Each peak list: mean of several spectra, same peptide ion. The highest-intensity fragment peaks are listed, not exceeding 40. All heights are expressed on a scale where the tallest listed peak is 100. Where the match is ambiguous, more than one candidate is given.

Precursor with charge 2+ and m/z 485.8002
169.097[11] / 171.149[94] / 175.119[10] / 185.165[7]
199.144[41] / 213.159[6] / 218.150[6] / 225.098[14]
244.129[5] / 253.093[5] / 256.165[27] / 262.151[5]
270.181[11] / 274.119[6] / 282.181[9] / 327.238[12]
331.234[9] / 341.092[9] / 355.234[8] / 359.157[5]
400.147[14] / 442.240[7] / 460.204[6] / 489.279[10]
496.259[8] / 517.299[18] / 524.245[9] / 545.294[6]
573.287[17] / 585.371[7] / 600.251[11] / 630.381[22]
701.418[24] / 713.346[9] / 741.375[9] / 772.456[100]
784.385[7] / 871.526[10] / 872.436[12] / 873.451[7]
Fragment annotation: {"y2 +AK": 218.150, "y3 +L": 331.234, "y5 +GE": 517.299, "y6 +L": 630.381, "y7 +A": 701.418, "y8 +A": 772.456, "y9 +V": 871.526, "b2 +VV": 199.144, "b3 +A": 270.181, "a2": 171.149, "int AAL": 256.165, "int VAAL": 355.234}
Match: VVAALGELAK - 99%
Formula: C44H79N11O13; Monoisotopic mass: 969.5859 Da; Matched intensity: 60%; Backbone bonds with an ion: 7 of 9; Order taken from the database: G6-E7, A9-K10

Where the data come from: The analysed material came from Escherichia coli. Acquired with HCD fragmentation.